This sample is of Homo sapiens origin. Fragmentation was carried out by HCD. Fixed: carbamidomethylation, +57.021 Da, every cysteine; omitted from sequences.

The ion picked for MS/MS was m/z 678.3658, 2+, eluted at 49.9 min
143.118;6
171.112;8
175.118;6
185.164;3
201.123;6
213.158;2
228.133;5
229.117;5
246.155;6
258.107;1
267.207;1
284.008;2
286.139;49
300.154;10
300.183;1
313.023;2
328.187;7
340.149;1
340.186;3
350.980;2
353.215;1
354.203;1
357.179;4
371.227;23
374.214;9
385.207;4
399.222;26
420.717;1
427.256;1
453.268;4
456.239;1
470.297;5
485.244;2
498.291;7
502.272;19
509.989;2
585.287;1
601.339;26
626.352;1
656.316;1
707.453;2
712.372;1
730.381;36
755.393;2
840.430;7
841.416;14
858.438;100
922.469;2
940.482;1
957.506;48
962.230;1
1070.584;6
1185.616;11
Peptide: VADLVQEVQQAR (confidence 99%)
PTMs: none | Monoisotopic mass: 1354.7205 Da | Backbone bonds with an ion: 10 of 11 | Neutral mass: 1354.717 Da
Annotated peaks: 143.118 (a2), 171.112 (b2), 175.118 (y1), 185.164 (int LV-CO), 201.123 (int DL-CO), 213.158 (int LV), 228.133 (int VQ), 229.117 (int DL), 246.155 (y2), 258.107 (int QE), 286.139 (b3), 300.154 (int ADL), 328.187 (int DLV), 357.179 (y6-NH3 2+), 371.227 (a4), 374.214 (y3), 399.222 (b4), 420.717 (y7-H2O 2+), 470.297 (a5), 485.244 (y4-NH3), 498.291 (b5), 502.272 (y4), 601.339 (y5), 626.352 (b6), 712.372 (y6-H2O), 730.381 (y6), 755.393 (b7), 840.430 (y7-H2O), 841.416 (y7-NH3), 858.438 (y7), 940.482 (y8-NH3), 957.506 (y8), 1070.584 (y9), 1185.616 (y10)